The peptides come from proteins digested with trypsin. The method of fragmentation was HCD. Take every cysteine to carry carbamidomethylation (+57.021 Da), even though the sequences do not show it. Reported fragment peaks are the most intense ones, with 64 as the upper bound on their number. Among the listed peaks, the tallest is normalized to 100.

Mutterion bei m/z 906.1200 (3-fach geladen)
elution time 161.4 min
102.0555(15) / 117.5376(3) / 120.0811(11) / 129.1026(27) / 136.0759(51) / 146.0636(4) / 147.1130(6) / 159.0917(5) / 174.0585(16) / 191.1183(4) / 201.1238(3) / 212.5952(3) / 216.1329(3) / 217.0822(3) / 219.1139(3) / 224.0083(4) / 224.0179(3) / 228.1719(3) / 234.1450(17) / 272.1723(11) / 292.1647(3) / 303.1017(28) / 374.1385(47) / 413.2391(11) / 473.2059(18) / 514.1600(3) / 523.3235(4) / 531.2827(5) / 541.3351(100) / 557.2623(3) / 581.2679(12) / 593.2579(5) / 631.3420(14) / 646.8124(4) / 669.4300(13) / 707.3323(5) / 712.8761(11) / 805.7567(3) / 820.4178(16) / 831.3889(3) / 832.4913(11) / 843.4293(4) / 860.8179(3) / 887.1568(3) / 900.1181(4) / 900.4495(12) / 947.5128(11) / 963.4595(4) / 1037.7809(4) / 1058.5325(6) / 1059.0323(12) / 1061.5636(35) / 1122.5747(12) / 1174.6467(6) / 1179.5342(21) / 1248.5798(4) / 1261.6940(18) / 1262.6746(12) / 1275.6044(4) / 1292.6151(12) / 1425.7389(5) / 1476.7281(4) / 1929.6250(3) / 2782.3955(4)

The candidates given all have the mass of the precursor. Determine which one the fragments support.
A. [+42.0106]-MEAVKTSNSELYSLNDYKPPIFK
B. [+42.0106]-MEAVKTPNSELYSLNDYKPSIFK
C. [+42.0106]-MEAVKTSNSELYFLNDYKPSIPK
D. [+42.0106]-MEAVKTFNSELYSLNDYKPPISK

Choose D, [+42.0106]-MEAVKTFNSELYSLNDYKPPISK. Matched b and y ions by option: 7 for A, 7 for B, 14 for C and 21 for D.

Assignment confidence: very strong, 99%
Fragment assignments: 102.06 [imm. E] | 120.08 [imm. F] | 129.10 [y1-H2O] | 136.08 [imm. Y] | 146.06 [a1] | 147.11 [y1] | 174.06 [b1] | 201.12 [internal SL] | 216.13 [y2-H2O] | 217.08 [internal SE] | 228.17 [internal VK] | 234.15 [y2] | 292.16 [internal YK] | 303.10 [b2] | 374.14 [b3] | 473.21 [b4] | 523.32 [y5-H2O] | 531.28 [y9++] | 541.34 [y5] | 581.27 [b10-H2O++] | 631.34 [y11++] | 646.81 [b11++] | 669.43 [y6] | 712.88 [y12++] | 832.49 [y7] | 900.12 [precursor-H2O+++] | 900.45 [precursor-NH3+++] | 947.51 [y8] | 963.46 [b8] | 1058.53 [y18++] | 1059.03 [y18++ 13C] | 1061.56 [y9] | 1122.57 [y19++] | 1174.65 [y10] | 1179.53 [b10] | 1275.60 [b11-NH3] | 1292.62 [b11]